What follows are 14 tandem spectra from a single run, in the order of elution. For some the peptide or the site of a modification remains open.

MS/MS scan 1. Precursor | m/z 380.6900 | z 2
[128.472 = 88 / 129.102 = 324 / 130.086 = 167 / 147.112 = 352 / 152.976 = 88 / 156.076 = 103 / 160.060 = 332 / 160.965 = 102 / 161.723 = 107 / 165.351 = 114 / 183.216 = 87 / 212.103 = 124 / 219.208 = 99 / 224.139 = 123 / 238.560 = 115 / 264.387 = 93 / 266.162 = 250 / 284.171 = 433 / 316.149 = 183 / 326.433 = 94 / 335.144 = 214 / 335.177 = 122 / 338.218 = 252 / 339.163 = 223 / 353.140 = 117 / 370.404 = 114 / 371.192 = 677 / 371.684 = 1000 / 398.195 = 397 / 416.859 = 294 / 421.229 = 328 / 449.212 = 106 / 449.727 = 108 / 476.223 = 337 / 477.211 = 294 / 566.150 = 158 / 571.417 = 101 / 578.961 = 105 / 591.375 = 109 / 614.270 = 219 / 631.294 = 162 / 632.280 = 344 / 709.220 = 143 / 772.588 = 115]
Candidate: no confident match
Observed mass: 759.365 Da

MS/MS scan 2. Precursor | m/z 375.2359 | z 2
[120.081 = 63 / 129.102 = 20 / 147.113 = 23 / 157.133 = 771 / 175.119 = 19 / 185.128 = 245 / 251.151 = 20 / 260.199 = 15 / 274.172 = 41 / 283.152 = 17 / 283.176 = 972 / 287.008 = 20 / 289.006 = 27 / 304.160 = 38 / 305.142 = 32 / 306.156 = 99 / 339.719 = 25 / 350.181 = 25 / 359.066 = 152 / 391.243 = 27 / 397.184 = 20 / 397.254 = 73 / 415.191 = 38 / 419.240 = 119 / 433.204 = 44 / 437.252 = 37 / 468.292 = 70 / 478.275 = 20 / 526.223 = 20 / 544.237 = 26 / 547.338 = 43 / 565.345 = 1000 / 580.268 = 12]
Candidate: ALPAHLK
Est. probability: 0.95
Monoisotopic mass: 748.4596 Da
Bond coverage: 6 of 6
Taxon: Schizosaccharomyces pombe
Observed mass: 748.457 Da
Order not shown by the fragments: none
Ions assigned: 129.102 [y1-H2O] | 147.113 [y1] | 157.133 [a2] | 185.128 [b2] | 251.151 [internal-HL] | 260.199 [y2] | 283.176 [y5++] | 306.156 [internal-PAH] | 339.719 [y6++] | 397.254 [y3] | 419.240 [internal-LPAH] | 468.292 [y4] | 565.345 [y5]

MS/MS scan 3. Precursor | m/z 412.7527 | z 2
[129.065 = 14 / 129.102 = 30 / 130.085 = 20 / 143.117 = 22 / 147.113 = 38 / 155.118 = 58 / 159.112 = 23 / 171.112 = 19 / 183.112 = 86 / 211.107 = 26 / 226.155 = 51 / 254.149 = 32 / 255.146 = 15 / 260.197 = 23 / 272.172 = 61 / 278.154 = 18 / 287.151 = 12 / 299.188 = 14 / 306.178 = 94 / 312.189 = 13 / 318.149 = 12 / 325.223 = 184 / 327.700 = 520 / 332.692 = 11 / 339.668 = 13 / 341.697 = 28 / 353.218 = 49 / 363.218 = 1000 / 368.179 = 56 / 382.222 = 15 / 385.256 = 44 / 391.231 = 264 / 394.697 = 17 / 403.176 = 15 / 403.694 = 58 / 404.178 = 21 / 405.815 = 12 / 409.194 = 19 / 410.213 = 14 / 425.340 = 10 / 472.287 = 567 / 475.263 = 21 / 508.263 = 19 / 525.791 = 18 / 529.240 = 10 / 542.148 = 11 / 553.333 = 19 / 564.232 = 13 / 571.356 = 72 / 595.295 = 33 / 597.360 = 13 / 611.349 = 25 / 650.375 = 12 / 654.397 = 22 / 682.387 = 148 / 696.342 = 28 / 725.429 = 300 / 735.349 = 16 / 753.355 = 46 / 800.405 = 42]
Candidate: no peptide assigned
Observed mass: 823.491 Da

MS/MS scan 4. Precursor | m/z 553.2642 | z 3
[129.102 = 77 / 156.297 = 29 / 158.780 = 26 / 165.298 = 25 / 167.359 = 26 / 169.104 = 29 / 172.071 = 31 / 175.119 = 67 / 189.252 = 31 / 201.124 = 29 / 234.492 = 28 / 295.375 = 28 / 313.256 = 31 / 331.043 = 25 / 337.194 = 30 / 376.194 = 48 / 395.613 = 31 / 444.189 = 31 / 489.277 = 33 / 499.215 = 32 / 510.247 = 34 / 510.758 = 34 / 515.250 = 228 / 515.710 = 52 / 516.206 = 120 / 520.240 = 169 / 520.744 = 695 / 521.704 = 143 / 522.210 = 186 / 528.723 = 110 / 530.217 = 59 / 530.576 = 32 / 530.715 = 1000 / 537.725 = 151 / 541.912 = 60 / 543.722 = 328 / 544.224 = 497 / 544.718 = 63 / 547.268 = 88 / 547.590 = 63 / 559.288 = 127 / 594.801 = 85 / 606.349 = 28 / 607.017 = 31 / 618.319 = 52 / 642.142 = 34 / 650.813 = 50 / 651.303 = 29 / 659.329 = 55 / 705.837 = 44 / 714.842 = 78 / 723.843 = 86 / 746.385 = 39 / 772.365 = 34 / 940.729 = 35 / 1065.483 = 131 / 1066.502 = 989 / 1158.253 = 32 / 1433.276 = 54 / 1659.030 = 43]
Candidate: NPEEADSLEPASSRR
Est. probability: 0.90
Monoisotopic mass: 1656.7703 Da
Bond coverage: 7 of 14
Taxon: Schizosaccharomyces pombe
Observed mass: 1656.771 Da
Order not shown by the fragments: D6-E9, P10-R14
Ions assigned: 175.119 [y1] | 337.194 [y6++] | 515.250 [y14+++] | 547.268 [precursor-H2O+++] | 547.590 [precursor-NH3+++] | 559.288 [y10++] | 594.801 [y11++] | 650.813 [y12-NH3++] | 659.329 [y12++] | 714.842 [y13-H2O++] | 723.843 [y13++] | 772.365 [y14++]

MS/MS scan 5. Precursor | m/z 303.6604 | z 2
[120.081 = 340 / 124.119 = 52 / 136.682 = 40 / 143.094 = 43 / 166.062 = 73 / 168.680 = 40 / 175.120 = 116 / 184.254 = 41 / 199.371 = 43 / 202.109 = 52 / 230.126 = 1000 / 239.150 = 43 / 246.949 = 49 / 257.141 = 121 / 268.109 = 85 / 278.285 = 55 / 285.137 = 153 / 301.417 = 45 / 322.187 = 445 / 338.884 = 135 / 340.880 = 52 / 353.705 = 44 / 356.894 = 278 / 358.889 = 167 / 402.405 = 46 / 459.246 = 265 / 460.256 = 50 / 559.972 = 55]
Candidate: no reliable match
Observed mass: 605.306 Da

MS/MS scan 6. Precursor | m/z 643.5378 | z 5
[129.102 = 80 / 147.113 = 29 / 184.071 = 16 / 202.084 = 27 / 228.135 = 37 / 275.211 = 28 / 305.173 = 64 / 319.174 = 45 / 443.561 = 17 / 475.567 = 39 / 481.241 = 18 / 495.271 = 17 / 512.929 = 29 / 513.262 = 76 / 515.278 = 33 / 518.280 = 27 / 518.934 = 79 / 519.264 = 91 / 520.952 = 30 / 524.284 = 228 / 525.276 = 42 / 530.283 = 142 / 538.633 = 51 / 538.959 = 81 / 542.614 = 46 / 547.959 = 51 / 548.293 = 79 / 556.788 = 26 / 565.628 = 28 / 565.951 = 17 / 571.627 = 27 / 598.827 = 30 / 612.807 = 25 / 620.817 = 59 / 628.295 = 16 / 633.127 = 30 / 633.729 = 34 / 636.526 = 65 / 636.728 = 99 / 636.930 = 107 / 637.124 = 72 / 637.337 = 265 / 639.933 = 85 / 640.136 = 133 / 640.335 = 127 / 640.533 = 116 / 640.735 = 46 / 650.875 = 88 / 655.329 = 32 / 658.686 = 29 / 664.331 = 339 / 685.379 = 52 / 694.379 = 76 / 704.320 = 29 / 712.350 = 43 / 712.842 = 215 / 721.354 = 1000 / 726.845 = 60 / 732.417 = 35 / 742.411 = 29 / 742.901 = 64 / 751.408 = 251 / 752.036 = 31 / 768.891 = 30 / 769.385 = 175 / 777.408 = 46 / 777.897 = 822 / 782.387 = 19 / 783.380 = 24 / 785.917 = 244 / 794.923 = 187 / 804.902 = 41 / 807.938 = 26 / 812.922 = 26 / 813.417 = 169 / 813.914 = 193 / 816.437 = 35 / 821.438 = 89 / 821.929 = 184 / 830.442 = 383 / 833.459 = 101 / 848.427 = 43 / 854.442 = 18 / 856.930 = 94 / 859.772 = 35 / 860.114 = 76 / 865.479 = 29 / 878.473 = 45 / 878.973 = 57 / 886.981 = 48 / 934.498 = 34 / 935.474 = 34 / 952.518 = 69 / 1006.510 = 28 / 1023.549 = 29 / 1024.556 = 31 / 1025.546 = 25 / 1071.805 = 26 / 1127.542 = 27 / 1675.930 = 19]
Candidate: KTM[Oxidation]FLPVKPLESNSALNSQNEHTEVQKK
Est. probability: 0.99
Monoisotopic mass: 3212.6500 Da
Bond coverage: 15 of 27
Taxon: Schizosaccharomyces pombe
Observed mass: 3212.653 Da
Order not shown by the fragments: K1-L5, P6-V7, K8-E11, N20-E21, T23-Q26
Ions assigned: 129.102 [y1-H2O] | 147.113 [y1] | 184.071 [internal-SN-H2O] | 202.084 [internal-SN] | 228.135 [internal-LN] | 275.211 [y2] | 319.174 [b5++] | 481.241 [y12+++] | 518.934 [y13+++] | 519.264 [y13+++ 13C] | 530.283 [b14+++] | 542.614 [y14+++] | 556.788 [y9++] | 571.627 [y15+++] | 620.817 [y10++] | 628.295 [internal-PLESNS] | 637.337 [b5] | 639.933 [precursor-H2O^5] | 640.136 [precursor-NH3^5] | 640.335 [precursor-NH3^5 13C] | 640.533 [precursor-NH3^5 13C2] | 640.735 [precursor-NH3^5 13C3] | 650.875 [b11++] | 655.329 [y11-H2O++] | 658.686 [b18+++] | 664.331 [y11++] | 685.379 [b12-H2O++] | 694.379 [b12++] | 712.350 [y12-H2O++] | 712.842 [y12-NH3++] | 721.354 [y12++] | 732.417 [y6] | 742.411 [b13-H2O++] | 742.901 [b13-NH3++] | 751.408 [b13++] | 768.891 [y13-H2O++] | 769.385 [y13-NH3++] | 777.897 [y13++] | 782.387 [b21+++] | 785.917 [b14-H2O++] | 794.923 [b14++] | 804.902 [y14-NH3++] | 813.417 [y14++] | 813.914 [y14++ 13C] | 816.437 [b7-NH3] | 821.438 [b15-H2O++] | 821.929 [b15-NH3++] | 830.442 [b15++] | 833.459 [b7] | 848.427 [y15-NH3++] | 856.930 [y15++] | 859.772 [y23+++] | 860.114 [y23+++ 13C] | 878.473 [b16-NH3++] | 878.973 [b16-NH3++ 13C] | 886.981 [b16++]

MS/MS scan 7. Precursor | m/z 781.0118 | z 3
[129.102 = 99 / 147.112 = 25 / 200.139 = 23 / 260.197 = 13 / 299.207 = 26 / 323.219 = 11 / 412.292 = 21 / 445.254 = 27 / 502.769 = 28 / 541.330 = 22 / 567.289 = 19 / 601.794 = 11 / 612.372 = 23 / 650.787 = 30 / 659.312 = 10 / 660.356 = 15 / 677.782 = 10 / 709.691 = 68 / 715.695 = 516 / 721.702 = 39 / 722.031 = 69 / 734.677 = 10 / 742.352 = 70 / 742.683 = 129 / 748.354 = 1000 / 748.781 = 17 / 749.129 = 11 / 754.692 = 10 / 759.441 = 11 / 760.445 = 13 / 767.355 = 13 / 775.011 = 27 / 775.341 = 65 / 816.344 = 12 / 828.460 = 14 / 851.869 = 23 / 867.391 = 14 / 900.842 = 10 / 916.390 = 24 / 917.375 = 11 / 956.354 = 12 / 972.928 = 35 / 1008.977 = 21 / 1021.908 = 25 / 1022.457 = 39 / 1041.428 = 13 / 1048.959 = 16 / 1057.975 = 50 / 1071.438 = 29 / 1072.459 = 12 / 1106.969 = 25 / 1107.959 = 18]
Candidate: no reliable match
Observed mass: 2340.014 Da

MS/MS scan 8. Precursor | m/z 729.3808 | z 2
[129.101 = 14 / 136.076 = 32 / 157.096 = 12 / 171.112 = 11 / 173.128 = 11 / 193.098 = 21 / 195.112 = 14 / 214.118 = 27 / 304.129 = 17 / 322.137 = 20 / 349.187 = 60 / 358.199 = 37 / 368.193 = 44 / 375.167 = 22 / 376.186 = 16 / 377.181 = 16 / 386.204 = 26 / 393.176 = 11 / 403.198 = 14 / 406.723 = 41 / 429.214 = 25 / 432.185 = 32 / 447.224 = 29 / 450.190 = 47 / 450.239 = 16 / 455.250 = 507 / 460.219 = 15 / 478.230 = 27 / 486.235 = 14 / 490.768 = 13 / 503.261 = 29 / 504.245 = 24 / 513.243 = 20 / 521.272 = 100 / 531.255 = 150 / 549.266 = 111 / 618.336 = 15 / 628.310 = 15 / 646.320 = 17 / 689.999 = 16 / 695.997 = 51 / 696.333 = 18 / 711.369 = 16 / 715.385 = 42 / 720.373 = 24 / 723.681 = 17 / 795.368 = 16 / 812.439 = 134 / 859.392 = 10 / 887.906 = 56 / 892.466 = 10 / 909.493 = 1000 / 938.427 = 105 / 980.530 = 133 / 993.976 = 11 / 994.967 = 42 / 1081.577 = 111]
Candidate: no reliable match
Observed mass: 1456.747 Da

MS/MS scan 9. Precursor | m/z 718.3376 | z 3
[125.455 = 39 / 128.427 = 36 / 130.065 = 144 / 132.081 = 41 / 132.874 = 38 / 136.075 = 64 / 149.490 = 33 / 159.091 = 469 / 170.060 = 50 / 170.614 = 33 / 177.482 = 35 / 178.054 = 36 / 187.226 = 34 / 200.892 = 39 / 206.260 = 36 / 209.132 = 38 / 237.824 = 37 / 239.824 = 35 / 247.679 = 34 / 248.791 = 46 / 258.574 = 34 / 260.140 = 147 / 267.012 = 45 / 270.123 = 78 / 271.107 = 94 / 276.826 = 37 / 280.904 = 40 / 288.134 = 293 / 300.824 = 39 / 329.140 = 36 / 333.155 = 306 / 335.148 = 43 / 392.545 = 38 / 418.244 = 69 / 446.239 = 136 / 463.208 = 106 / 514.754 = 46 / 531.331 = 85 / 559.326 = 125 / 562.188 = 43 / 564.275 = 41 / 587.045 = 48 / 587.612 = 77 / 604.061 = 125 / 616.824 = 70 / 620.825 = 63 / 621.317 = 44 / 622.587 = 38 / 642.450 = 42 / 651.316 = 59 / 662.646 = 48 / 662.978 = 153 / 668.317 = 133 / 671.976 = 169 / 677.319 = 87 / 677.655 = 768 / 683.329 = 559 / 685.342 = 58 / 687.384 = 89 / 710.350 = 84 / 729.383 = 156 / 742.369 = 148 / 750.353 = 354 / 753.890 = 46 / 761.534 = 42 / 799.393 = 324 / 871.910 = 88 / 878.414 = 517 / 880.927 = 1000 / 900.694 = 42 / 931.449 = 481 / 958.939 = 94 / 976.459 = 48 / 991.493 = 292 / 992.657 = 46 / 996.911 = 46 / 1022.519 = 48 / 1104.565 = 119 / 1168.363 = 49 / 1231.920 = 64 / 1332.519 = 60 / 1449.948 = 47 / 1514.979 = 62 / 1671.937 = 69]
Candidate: none found
Observed mass: 2151.991 Da
A peptide near this m/z would explain some peaks: FGQLLQSSIQC[Carbamidomethyl]R [z=2] - 333.155 [b3] | 335.148 [y2] | 446.239 [b4] | 463.208 [y3] | 559.326 [b5] | 687.384 [b6] | 750.353 [y6] | 878.414 [y7] | 991.493 [y8]

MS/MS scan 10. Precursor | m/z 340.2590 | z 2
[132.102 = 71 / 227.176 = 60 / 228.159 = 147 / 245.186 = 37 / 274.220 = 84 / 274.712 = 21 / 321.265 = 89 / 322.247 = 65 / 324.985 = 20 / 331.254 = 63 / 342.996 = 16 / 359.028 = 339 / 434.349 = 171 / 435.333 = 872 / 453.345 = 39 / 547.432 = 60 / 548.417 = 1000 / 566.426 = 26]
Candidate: no confident match
Observed mass: 678.503 Da

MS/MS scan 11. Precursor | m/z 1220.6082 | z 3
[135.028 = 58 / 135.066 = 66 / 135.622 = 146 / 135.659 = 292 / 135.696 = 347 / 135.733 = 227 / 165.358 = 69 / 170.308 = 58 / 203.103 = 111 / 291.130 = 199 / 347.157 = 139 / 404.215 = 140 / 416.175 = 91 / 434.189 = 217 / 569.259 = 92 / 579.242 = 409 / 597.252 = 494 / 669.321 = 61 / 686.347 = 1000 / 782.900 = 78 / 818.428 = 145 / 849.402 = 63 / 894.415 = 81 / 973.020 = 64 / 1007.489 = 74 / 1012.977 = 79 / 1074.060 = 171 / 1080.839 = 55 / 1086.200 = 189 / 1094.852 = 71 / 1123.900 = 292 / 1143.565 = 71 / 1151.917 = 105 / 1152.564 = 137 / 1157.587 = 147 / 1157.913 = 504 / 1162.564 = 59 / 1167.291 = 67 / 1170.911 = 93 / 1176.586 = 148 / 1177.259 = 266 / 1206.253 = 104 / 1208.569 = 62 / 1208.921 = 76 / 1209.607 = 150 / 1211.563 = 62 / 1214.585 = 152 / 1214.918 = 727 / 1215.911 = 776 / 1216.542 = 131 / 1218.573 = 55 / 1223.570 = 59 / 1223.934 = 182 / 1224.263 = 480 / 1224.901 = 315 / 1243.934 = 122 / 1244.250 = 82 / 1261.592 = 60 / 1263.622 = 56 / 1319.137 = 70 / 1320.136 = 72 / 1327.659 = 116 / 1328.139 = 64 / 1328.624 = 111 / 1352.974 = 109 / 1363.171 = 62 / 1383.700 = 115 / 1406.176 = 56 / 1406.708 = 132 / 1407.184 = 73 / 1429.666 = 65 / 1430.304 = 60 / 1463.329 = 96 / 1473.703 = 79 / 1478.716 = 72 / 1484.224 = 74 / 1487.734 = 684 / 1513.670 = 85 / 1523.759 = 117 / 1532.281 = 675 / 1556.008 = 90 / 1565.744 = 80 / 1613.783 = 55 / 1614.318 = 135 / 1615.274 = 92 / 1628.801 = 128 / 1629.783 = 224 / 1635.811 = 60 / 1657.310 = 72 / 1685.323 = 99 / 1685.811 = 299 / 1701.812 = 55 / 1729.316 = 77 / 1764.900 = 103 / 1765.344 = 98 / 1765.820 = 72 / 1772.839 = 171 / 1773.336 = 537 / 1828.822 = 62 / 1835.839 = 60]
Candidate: unassigned
Observed mass: 3658.803 Da

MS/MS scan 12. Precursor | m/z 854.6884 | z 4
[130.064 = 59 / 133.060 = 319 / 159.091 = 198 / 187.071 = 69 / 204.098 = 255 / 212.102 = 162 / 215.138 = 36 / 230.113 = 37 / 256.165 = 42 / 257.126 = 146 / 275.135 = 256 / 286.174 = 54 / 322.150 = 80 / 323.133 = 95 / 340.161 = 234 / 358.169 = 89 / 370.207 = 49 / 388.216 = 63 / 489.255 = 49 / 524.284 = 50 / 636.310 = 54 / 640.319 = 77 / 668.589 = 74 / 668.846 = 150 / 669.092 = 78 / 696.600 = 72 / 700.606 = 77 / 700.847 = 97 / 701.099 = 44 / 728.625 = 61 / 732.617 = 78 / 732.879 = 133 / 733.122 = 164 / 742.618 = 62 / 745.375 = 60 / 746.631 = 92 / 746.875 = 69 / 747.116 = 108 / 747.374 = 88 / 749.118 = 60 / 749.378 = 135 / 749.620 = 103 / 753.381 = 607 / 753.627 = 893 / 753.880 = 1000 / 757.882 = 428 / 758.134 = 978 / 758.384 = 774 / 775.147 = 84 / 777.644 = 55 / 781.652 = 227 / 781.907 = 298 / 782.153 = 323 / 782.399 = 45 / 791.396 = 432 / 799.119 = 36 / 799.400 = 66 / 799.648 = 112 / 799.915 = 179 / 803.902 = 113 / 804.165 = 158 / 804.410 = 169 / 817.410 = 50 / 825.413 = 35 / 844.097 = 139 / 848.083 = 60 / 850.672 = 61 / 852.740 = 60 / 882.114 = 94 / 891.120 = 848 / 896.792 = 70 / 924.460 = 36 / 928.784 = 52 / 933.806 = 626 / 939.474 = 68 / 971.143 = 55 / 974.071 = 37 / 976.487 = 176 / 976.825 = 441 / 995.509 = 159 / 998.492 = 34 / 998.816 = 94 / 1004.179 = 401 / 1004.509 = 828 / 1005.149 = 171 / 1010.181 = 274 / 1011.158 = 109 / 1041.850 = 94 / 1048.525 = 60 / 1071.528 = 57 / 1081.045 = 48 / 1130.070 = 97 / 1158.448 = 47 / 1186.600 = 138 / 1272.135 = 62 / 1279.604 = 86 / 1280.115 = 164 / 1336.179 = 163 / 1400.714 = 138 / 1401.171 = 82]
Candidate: not identified
Observed mass: 3414.724 Da

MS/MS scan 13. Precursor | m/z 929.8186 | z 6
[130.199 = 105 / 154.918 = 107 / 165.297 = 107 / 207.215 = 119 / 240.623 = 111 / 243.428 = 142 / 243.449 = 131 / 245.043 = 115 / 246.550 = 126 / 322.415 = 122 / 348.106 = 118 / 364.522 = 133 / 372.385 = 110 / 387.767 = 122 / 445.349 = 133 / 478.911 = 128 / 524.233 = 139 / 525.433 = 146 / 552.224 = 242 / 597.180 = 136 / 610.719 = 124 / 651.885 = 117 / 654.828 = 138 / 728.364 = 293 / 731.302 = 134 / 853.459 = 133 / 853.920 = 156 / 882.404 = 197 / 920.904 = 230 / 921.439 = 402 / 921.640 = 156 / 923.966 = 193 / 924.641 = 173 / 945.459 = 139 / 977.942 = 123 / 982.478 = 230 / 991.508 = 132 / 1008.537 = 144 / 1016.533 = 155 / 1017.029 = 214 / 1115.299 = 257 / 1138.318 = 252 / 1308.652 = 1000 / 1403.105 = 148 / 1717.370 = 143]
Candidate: not identified
Observed mass: 5572.868 Da

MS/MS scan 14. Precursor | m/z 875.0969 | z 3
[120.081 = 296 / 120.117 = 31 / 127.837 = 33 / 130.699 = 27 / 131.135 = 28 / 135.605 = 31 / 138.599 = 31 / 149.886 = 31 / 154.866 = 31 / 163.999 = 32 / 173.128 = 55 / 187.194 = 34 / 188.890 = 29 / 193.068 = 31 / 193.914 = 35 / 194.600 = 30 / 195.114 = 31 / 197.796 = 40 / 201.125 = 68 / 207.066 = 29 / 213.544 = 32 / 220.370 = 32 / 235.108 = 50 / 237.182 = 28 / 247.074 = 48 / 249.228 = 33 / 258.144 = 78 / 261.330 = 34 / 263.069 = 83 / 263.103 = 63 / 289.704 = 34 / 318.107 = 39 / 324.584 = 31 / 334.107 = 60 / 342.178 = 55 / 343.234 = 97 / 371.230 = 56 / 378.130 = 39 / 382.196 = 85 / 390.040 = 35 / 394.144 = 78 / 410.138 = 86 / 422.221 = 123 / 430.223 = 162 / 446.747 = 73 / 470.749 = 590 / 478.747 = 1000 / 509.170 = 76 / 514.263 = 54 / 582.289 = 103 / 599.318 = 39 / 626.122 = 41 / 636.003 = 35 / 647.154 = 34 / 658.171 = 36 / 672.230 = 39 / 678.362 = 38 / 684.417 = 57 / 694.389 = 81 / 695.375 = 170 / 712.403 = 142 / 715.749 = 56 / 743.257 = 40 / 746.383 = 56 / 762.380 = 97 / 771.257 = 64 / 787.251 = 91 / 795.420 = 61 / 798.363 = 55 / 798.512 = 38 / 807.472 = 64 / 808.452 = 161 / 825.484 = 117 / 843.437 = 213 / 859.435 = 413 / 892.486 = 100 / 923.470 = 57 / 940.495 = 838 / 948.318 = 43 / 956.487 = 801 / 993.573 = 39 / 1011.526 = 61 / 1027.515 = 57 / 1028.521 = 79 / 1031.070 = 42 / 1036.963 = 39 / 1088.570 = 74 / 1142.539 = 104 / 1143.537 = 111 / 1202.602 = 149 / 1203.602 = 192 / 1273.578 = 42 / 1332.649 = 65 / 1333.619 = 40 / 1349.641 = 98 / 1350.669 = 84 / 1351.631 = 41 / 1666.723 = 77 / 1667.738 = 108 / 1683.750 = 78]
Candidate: SLGINNLLDFDFMDAPPPETLM[Oxidation]R picked at isotope +1
Est. probability: 0.90
Monoisotopic mass: 2621.2506 Da
Bond coverage: 14 of 22
Observed mass: 2622.269 Da (M+1 peak)
Order not shown by the fragments: S1-L2, F10-D11, P18-R23
Ions assigned: 120.081 [immonium F] | 173.128 [a2] | 195.114 [internal-PP] | 201.125 [b2] | 235.108 [internal-DF-CO] | 247.074 [internal-MD] | 258.144 [b3] | 263.103 [internal-DF] | 342.178 [internal-INN] | 343.234 [a4] | 371.230 [b4] | 378.130 [internal-DFD] | 394.144 [internal-DFM] | 430.223 [y7++] | 446.747 [y8-CH4SO++] | 478.747 [y8++] | 509.170 [internal-DFMD] | 514.263 [y9++] | 582.289 [b6-NH3] | 599.318 [b6] | 694.389 [b7-H2O] | 695.375 [b7-NH3] | 712.403 [b7] | 762.380 [y6] | 807.472 [b8-H2O] | 808.452 [b8-NH3] | 825.484 [b8] | 859.435 [y7] | 892.486 [y8-CH4SO] | 923.470 [b9-NH3] | 940.495 [b9] | 956.487 [y8] | 1027.515 [y9] | 1028.521 [y9 13C] | 1142.539 [y10] | 1143.537 [y10 13C] | 1202.602 [b11] | 1203.602 [b11 13C] | 1273.578 [y11] | 1332.649 [b12-NH3]

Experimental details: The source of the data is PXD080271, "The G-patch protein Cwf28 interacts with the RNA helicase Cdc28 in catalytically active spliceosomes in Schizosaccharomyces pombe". Sample organism: Schizosaccharomyces pombe. Conditions of this sample: strain: h- cwf28-TAP::KanMX4; genotype: Cwf28 C-terminally TAP-tagged; material: tandem affinity purification eluate from cells; treatment: bait: Cwf28-TAP; medium: YE + 5S, 32 °C; extract: tandem affinity purification, tryptic digest. Protease for the digest: trypsin. Run on LTQ Orbitrap Elite, fragmented with HCD.